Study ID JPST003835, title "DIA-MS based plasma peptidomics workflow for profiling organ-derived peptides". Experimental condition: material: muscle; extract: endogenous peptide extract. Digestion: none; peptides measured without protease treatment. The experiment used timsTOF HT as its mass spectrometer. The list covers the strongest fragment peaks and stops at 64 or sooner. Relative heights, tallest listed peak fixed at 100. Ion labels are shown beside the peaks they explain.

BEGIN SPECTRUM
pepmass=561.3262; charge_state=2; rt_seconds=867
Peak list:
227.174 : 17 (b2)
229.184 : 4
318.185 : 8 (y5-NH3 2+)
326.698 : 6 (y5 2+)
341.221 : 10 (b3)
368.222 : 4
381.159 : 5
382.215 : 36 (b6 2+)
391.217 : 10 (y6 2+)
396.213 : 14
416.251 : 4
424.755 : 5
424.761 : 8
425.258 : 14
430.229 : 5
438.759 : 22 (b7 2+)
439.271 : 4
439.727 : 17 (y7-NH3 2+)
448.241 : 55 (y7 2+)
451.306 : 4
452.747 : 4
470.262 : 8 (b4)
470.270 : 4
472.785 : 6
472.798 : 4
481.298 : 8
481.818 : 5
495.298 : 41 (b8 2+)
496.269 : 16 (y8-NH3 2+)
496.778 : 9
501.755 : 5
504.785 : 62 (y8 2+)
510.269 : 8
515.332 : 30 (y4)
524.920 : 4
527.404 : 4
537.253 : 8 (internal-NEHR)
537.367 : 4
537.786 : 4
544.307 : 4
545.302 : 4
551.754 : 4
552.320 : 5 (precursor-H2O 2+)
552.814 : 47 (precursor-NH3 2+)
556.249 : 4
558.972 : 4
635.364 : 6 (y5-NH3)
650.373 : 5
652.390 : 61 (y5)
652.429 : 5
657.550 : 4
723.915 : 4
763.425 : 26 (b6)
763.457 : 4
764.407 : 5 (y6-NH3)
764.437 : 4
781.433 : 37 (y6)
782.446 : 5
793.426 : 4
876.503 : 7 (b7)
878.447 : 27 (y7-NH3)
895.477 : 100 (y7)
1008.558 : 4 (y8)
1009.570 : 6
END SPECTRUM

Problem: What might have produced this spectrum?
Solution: LINEHRILN
Confidence in the match: firm, 99%

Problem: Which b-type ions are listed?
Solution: b2, b3, b4, b6, b7 and b8.